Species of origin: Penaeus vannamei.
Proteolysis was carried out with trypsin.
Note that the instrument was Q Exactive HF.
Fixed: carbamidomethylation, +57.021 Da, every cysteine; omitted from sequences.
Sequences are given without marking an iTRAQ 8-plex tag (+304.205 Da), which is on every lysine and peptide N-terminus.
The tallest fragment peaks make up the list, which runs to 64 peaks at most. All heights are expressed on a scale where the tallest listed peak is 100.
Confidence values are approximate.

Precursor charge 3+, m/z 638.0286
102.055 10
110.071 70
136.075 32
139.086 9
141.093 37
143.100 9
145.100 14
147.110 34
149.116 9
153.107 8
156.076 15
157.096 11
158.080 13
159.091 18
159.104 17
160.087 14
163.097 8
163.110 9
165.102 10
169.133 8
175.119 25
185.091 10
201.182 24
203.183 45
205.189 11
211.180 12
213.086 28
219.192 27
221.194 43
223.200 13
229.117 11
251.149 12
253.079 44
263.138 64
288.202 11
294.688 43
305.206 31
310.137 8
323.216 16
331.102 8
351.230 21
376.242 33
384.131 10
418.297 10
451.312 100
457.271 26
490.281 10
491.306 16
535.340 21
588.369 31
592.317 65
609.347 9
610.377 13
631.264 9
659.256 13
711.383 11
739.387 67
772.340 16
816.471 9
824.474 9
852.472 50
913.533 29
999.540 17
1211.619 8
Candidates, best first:
1. ATDFLFPDLHK (high, 99%)
Modified residues: only the fixed ones
Calculated mass: 1911.0716 Da
Explained intensity: 40%
Bond coverage: 9 of 10
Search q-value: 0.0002
Precursor neutral mass: 1911.064 Da
What each peak is: H immonium (110.07); y2++ (294.69); y3++ (351.23); b1 (376.24); y1 (451.31); y5++ (457.27); y2 (588.37); b3 (592.32); b4 (739.39); y4 (816.47); a5 (824.47); b5 (852.47); y5 (913.53); b6 (999.54); b8 (1211.62)